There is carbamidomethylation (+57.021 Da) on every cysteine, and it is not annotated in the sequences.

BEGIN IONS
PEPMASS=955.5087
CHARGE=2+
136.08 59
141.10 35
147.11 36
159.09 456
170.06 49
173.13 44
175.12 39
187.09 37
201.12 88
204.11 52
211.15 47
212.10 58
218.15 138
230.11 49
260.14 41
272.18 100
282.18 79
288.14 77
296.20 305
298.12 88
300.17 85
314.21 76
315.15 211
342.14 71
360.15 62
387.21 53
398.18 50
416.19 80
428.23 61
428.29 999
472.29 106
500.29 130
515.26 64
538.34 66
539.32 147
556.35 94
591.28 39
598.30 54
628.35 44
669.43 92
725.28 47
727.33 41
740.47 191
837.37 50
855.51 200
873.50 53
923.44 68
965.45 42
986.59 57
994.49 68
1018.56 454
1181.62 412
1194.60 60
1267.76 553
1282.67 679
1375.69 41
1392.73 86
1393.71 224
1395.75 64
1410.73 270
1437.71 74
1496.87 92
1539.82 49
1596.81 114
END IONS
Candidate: LSLWQTYYDALQPLAK [very high]
Monoisotopic mass: 1908.9985 Da | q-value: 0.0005 | Protein match: dTDP-4-amino-4,6-dideoxygalactose transaminase (rffA, A0A7H8UAN6) | Protein positions: 258-273 | Observed mass: 1909.003 Da | Residues whose order the peaks leave open: L1-S2, Y8-D9, P13-L14
Fragment annotation: 147.11: y1, 218.15: y2, 428.29: y4, 556.35: y5, 669.43: y6, 740.47: y7, 1018.56: y9, 1181.62: y10, 1282.67: y11, 1410.73: y12, 1596.81: y13, 201.12: b2, 314.21: b3, 500.29: b4, 628.35: b5, 539.32: y5-NH3, 1392.73: y12-H2O, 1393.71: y12-NH3, 296.20: b3-H2O, 173.13: a2, 472.29: a4, 211.15: int(PL), 212.10: int(QT-H2O), 230.11: int(QT), 272.18: int(LW-CO), 282.18: int(PLA), 300.17: int(LW), 315.15: int(WQ), 387.21: int(SLW), 398.18: int(WQT-H2O), 416.19: int(WQT), 428.23: int(LWQ), 515.26: int(SLWQ), 136.08: imm(Y), 159.09: imm(W)

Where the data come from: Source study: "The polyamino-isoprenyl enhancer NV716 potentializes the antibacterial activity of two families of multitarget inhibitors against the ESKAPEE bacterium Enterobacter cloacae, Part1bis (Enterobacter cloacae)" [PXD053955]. The sample is from Enterobacter cloacae. Cells treated overnight with probe plus NV716 were bead-lysed, clicked to desthiobiotin-PEG3-azide and enriched on streptavidin. Proteins ran briefly into a NuPAGE gel and were trypsin digested. LC-MS/MS ran on a Q Exactive Plus with HCD, label-free quantification. Conditions of this sample: strain: ATCC 23355; material: cell lysate; extract: streptavidin enrichment of click-labelled proteins. Enzyme used for proteolysis: trypsin. Instrument: Q Exactive Plus. Fragment m/z values are singly charged equivalents where a charge could be assigned, and as recorded otherwise.